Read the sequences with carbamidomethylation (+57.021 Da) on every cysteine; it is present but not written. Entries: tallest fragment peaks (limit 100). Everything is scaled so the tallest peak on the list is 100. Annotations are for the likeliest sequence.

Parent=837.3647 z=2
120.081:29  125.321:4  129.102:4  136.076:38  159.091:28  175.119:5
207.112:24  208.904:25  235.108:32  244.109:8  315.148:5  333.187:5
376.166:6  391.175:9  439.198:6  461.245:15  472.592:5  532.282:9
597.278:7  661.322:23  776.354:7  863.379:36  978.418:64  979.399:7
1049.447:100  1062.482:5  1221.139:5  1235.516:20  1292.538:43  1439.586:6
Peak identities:
| m/z | ion |
|---|---|
| 175.12 | y(1) +R |
| 333.19 | y(3) +SA |
| 461.25 | y(5) +GA |
| 532.28 | y(6) +A |
| 661.32 | y(7) +E |
| 776.35 | y(8) +D |
| 863.38 | y(9) +S |
| 978.42 | y(10) +D |
| 1049.45 | y(11) +A |
| 1235.52 | y(12) +W |
| 1292.54 | y(13) +G |
| 235.11 | b(2) +YA |
| 439.20 | b(4) +FG |
| 207.11 | a(2) |
| 244.11 | int(GW) |
| 391.18 | int(FGW) |
| 120.08 | imm. F |
| 136.08 | imm. Y |
| 159.09 | imm. W |
Peptide call: YAFGWADSDEAGASAR - 99%
Modified residues: none
Chemical formula: C73H100N20O26
Calculated mass: 1672.7118 Da
Explained intensity: 86%
Bonds covered: 12 of 15
Organism: Amycolatopsis mediterranei
Stretches of unproven order: Y1-A2, G12-A13, S14-A15

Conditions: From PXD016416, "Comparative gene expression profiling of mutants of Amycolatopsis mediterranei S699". The sample is from Amycolatopsis mediterranei S699. Sample details: material: cells. The proteins were cleaved with trypsin. The data come from Q Exactive.